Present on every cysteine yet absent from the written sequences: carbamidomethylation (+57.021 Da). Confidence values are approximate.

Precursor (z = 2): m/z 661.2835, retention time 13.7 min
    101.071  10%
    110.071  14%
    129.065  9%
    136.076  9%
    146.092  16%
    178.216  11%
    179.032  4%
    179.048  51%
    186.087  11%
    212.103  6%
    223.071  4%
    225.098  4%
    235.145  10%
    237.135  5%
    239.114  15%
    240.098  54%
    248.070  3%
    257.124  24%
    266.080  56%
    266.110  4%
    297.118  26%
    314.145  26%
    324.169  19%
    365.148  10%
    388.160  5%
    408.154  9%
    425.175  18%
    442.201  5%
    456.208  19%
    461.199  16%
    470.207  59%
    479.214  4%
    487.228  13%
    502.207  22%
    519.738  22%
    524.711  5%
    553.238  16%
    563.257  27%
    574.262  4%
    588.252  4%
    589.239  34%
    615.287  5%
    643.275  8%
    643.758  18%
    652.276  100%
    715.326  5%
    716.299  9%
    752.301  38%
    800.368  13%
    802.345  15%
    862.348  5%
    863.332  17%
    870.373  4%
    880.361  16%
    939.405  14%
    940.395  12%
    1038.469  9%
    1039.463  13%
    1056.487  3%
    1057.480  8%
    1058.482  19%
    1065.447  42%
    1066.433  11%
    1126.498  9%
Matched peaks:
| m/z | ion |
|---|---|
| 101.071 | a1 |
| 110.071 | H immonium |
| 136.076 | Y immonium |
| 179.048 | y1 |
| 186.087 | int. QG |
| 225.098 | int. SH |
| 237.135 | int. HV |
| 239.114 | b2-H2O |
| 240.098 | b2-NH3 |
| 248.070 | y2-H2O |
| 257.124 | b2 |
| 266.080 | y2 |
| 297.118 | b3-NH3 |
| 314.145 | b3 |
| 324.169 | int. SHV |
| 365.148 | y3 |
| 388.160 | int. YSH |
| 425.175 | b4-NH3 |
| 442.201 | b4 |
| 470.207 | b8-H2O++ |
| 479.214 | b8++ |
| 487.228 | int. YSHV |
| 502.207 | y4 |
| 519.738 | b9-H2O++ |
| 524.711 | y9-NH3++ |
| 553.238 | b5-NH3 |
| 563.257 | b10-H2O++ |
| 588.252 | y10-H2O++ |
| 589.239 | y5 |
| 652.276 | parent-H2O++ |
| 716.299 | b6-NH3 |
| 752.301 | y6 |
| 802.345 | b7-H2O |
| 862.348 | y7-H2O |
| 863.332 | y7-NH3 |
| 880.361 | y7 |
| 939.405 | b8-H2O |
| 940.395 | b8-NH3 |
| 1038.469 | b9-H2O |
| 1039.463 | b9-NH3 |
| 1056.487 | b9 |
| 1065.447 | y9 |
| 1066.433 | y9 iso1 |
| 1126.498 | b10-NH3 |
Best candidate: QQGQQYSHVSC
Match probability: 99%
Mods: only the fixed ones
Monoisotopic mass: 1320.5517 Da
Mass error: +0.6 ppm
Cleavages seen: 9 of 10
Cleavage: one end was not made by the enzyme

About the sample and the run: Sample details: run type: standard; material: synthetic tryptic peptide pool. Data were collected with HCD fragmentation on Orbitrap Fusion ETD. Origin: chemical peptide synthesis.